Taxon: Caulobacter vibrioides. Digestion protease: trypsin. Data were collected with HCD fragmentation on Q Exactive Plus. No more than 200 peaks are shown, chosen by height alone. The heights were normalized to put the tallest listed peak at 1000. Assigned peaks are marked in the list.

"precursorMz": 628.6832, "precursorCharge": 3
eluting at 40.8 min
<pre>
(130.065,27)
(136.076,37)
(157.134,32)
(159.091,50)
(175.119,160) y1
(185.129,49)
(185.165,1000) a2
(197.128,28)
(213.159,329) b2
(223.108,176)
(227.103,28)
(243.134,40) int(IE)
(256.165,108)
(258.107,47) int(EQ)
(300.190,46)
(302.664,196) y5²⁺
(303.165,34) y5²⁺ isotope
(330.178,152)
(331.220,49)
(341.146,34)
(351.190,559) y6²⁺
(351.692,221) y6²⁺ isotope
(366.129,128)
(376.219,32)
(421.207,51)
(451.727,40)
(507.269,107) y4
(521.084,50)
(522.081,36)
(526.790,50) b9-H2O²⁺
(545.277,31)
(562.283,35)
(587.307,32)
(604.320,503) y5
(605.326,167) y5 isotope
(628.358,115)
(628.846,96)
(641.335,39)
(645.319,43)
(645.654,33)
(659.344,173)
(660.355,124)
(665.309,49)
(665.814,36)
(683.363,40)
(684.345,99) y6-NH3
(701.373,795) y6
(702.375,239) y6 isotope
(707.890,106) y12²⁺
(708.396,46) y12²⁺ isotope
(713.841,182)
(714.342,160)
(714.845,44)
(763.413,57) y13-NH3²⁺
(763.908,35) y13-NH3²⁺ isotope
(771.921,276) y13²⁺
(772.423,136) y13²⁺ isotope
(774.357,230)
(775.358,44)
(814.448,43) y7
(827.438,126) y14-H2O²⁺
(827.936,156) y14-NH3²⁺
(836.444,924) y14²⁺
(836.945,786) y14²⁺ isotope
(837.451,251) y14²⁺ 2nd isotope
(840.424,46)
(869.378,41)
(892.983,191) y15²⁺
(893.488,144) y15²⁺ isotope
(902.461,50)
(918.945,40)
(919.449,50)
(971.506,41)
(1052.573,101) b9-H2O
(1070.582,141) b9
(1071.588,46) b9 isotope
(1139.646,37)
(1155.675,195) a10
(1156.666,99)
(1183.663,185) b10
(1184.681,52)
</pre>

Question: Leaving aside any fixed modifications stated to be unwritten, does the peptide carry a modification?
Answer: None.

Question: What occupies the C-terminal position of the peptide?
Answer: It is arginine (R).

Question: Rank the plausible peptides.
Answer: VIEQTIRETLPPGFQR
How sure: very strong, 99%
Other possibilities: none close

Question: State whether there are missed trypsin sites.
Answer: The missed-cleavage count is 1, with no cut after R7.

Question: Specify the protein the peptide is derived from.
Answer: Acetyl-coenzyme A carboxylase carboxyl transferase subunit beta (accD, B8H660), residues 253 to 268.